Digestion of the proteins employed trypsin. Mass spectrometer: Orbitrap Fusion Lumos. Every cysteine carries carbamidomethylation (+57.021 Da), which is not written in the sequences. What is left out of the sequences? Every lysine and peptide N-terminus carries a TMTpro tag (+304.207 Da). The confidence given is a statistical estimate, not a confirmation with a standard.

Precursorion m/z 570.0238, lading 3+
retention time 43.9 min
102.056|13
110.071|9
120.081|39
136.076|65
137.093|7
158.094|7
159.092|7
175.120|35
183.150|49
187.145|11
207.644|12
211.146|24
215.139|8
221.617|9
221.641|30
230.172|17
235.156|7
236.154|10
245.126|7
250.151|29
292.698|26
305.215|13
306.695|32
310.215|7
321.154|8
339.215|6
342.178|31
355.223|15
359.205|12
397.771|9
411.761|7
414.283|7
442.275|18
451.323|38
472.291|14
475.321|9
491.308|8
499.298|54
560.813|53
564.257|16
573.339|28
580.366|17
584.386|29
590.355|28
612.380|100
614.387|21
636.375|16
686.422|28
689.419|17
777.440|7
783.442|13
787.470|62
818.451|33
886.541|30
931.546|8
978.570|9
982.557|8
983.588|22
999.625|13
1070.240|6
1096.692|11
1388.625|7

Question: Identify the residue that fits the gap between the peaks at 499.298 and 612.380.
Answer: The match is leucine or isoleucine (L/I): gap 113.082, residue mass 113.084.

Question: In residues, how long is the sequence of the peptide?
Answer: Its length is 13 residues.

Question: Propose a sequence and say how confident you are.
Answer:
* HGLPLVTLTLPSR (0.99)

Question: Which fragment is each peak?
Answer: 175.120 = y1+; 359.205 = y3+; 472.291 = y4+; 573.339 = y5+; 686.422 = y6+; 787.470 = y7+; 886.541 = y8+; 999.625 = y9+; 442.275 = b1+; 221.641 = b1++; 499.298 = b2+; 250.151 = b2++; 612.380 = b3+; 306.695 = b3++; 355.223 = b4++; 411.761 = b5++; 158.094 = y1-NH3+; 245.126 = y2-NH3+; 342.178 = y3-NH3+; 491.308 = y9-H2O++; 414.283 = a1+; 584.386 = a3+; 183.150 = int LP-CO; 187.145 = int TL-CO; 211.146 = int LP; 215.139 = int TL; 310.215 = int PLV; 110.071 = imm(H); 305.215 = cleaved tag

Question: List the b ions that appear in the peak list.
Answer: b1, b2, b3, b4 and b5.

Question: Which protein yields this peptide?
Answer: Calcium uniporter regulatory subunit MCUb, mitochondrial (Mcub, Q810S1), residues 75 to 87.

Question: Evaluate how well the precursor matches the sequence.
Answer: The error is +7.5 ppm, given a calculated m/z of 570.0195.

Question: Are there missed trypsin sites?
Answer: None were missed.